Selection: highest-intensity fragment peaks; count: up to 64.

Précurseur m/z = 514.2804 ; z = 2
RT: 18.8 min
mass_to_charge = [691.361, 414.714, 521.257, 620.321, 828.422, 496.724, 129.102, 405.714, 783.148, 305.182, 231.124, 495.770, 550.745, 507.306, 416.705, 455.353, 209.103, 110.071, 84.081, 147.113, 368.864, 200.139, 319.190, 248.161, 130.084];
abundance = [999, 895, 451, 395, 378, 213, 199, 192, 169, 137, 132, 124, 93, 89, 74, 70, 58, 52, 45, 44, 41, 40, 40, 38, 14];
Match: AKHAVSEGTK
How sure: very strong, 99%
Precursor mass error: +0.4 ppm
Share of listed intensity explained: 82%
Cleavages seen: 7 of 9
Observed mass: 1026.546 Da
Assigned peaks:
* 691.361 = y_7
* 414.714 = y_8²⁺
* 521.257 = y_5
* 620.321 = y_6
* 828.422 = y_8
* 129.102 = y_1-H2O
* 405.714 = y_8-H2O²⁺
* 305.182 = y_3
* 507.306 = b_5
* 209.103 = HA internal
* 110.071 = imm(H)
* 84.081 = imm(K-NH3)
* 147.113 = y_1
* 200.139 = b_2
* 319.190 = b_3-H2O
* 248.161 = y_2
* 130.084 = y_1-NH3

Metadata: Sample origin: Mus musculus. Dentaries cleaned, crushed, HCl-demineralised; pellet resuspended in ammonium bicarbonate/DTT/urea, trypsin digested; nano-LC C18 120 min gradient on Q Exactive, DDA top-10, label-free spectral counting. The protease used was trypsin. Instrument used: Q Exactive.